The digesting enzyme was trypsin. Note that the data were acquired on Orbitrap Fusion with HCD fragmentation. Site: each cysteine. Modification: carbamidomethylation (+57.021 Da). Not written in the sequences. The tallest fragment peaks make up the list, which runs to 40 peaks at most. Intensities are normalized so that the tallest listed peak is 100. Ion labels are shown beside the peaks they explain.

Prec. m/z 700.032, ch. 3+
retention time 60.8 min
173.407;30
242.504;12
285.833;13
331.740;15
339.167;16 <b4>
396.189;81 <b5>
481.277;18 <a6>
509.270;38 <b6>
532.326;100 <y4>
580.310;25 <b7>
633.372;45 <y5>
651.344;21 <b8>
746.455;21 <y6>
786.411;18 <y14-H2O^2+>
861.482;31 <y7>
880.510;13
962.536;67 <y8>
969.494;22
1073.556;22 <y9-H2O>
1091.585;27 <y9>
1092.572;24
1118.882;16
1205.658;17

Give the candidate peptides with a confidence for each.
(pyro)-QGVAGLAADQLETDLTPLFR
Est. probability: 99%
Alternative assignments: none